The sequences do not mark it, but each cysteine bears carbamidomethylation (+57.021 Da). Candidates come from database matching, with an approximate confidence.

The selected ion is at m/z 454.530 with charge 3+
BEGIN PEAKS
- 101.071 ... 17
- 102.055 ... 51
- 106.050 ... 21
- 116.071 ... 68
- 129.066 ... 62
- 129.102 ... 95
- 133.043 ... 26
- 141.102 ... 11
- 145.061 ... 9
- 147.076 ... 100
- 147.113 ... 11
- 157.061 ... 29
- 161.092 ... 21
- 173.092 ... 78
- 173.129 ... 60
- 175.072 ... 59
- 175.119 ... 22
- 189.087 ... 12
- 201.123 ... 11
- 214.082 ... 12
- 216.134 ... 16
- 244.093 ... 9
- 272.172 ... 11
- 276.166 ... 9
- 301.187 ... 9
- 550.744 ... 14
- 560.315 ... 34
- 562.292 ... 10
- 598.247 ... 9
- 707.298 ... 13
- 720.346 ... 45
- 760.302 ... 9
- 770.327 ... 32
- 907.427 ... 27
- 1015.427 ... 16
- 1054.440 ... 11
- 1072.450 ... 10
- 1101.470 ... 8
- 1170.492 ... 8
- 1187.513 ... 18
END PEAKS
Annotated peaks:
175.119  y1 +R
550.744  y10²⁺
1187.513  y11 +S
175.072  b2 +SS
1015.427  b10
1170.492  y11-NH3
157.061  b2-H2O
244.093  b3-H2O
147.076  a2
Sequence: SSSYTSISSDDGR
Posterior probability: 85%
Modifications: none | Elemental formula: C53H84N16O26 | Monoisotopic mass: 1360.5743 Da | Backbone bonds with an ion: 4 of 12 | Source protein: NK-tumor recognition protein (NKTR, P30414) | Location: 741-753 | Taxon: Homo sapiens | Precursor neutral mass: 1360.568 Da | Order taken from the database: Y4-D10, D11-G12

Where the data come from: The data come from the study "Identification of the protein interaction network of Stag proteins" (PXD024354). The sample under study is from Homo sapiens. Recorded for this sample: strain: HCT116 RAD21-mAID-mClover OsTIR1; material: chromatin-bound protein immunoprecipitate. The digesting enzyme was trypsin. These spectra were measured on Q Exactive. Peaks come from MaxQuant's processed lists, in which most multiply charged fragments are given as 1+.